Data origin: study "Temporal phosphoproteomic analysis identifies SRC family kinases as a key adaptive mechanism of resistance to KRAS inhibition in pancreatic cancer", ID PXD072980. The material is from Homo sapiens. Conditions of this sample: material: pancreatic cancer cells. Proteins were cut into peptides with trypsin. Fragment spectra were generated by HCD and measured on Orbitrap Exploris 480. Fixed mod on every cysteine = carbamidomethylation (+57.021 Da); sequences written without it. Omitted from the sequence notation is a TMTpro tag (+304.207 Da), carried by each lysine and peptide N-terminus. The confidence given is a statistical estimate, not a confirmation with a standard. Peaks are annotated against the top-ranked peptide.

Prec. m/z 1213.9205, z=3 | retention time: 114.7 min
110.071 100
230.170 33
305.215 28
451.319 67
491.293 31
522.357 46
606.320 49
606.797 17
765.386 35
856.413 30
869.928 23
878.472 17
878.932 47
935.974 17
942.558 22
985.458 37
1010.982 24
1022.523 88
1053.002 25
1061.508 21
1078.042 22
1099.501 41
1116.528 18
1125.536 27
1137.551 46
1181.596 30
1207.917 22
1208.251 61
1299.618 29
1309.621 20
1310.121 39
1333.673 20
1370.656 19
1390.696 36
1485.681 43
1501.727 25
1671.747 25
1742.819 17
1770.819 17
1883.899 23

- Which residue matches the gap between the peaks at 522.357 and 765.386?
  The match is tyrosine (Y) with phosphorylation: gap 243.029, residue mass 243.030.

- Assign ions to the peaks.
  {"y1 +K": 451.319, "y2 +A": 522.357, "y3 +Y(+79.97)": 765.386, "y4 +L": 878.472, "y6 +GS": 1022.523, "y7 +D": 1137.551, "y9 +PV": 1333.673, "y10 +G": 1390.696, "y13^2 +HTQ": 878.932, "y17^2": 1078.042, "b1 +W": 491.293, "b2 +D": 606.320, "b4 +SY": 856.413, "b5 +E": 985.458, "b6 +N": 1099.501, "b8 +LS": 1299.618, "b9 +A": 1370.656, "b10 +D": 1485.681, "b12 +GE": 1671.747, "b13 +V": 1770.819, "b14 +L": 1883.899, "b15^2 +H": 1010.982, "b16^2 +T": 1061.508, "b17^2 +Q": 1125.536, "b21^2": 1309.621, "y11-NH3": 1501.727, "y13-H2O^2": 869.928, "b16-NH3^2": 1053.002, "b17-H2O^2": 1116.528, "a13": 1742.819, "p-H2O^3": 1207.917, "p-NH3^3": 1208.251, "imm(H)": 110.071, "whole tag": 305.215, "b21^2+i": 1310.121}

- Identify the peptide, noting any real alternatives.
  WDSYENLSADGEVLHTQGPVDGSLY(+79.97)AK
Reliability: very high, 99%

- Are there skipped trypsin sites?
  There are none.

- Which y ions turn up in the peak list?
  y1, y2, y3, y4, y6, y7, y9, y10, y13 and y17.

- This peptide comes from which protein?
  Tensin-3 (TNS3, Q68CZ2), residues 330 to 356.